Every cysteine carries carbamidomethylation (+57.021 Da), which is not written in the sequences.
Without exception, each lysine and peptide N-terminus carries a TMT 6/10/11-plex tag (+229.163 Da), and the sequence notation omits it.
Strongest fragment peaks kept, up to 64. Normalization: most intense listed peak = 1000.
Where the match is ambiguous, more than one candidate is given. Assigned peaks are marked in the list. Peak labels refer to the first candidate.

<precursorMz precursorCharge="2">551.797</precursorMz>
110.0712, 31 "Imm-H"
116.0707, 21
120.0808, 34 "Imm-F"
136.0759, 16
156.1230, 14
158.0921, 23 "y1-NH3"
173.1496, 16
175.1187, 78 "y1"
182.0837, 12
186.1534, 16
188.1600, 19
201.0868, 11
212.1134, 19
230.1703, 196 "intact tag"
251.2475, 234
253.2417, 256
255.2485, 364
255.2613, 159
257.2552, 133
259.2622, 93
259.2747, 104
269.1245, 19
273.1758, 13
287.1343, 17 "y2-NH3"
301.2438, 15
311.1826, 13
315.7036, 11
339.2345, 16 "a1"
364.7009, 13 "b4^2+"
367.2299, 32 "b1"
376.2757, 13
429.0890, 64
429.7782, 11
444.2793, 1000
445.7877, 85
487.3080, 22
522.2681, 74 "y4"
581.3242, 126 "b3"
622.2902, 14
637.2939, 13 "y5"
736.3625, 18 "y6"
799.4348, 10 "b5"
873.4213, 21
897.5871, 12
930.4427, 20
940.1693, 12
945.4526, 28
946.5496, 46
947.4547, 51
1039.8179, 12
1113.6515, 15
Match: HVDFAER
Estimated confidence: 0.90
Also possible: nothing close
Mods: only the fixed ones; Backbone bonds with an ion: 6 of 6; From protein: Large ribosomal subunit protein uL2 (A0A3Q2GL56); Precursor neutral mass: 1101.579 Da

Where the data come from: Species sampled: Cyprinodon variegatus. Sample details: run type: fraction series; material: liver; sex: male; TMT mix: 5 ethinyl estradiol 100 ng/L pools and 5 solvent control (DMSO) pools; time: 7 days exposure. Cleavage enzyme: trypsin. Spectra from LTQ Orbitrap Elite.